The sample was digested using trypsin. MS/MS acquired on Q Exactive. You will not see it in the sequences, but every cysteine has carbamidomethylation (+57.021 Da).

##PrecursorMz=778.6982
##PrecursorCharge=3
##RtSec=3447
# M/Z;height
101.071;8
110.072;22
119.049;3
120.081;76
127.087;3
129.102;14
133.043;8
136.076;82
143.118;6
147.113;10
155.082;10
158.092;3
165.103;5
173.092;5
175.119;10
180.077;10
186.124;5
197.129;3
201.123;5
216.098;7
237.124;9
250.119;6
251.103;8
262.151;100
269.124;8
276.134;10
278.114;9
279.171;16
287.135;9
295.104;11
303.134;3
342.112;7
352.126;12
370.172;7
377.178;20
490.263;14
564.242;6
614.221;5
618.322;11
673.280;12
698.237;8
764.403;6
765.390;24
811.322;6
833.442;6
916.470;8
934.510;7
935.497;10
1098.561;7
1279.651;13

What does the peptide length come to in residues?
21 amino acid residues.

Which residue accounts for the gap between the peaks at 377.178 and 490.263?
Gap: 113.085 | Match: leucine or isoleucine (L/I) | Residue mass: 113.084

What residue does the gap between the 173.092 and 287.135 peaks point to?
gap=114.043; residue=asparagine (N); residue mass=114.043

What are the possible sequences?
ATNYNPGSQSTDYGIFQIN[Deamidated]SR
Match confidence: 99%
Other contenders: none close

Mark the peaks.
101.071,imm. Q
120.081,imm. F
136.076,imm. Y
155.082,b2-H2O+
158.092,y1-NH3+
173.092,b2+
175.119,y1+
216.098,int. TN
237.124,y4-NH3++
250.119,int. NY-CO
262.151,y2+
269.124,b3-H2O+
276.134,int. FQ
278.114,int. NY
287.135,b3+
370.172,int. PGSQ
377.178,y3+
490.263,y4+
564.242,b5+
618.322,y5+
765.390,y6+
935.497,y8+
1098.561,y9+

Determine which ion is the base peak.
mz=262.151; ion=y2+; description=the last 2 residues (SR), charge 1+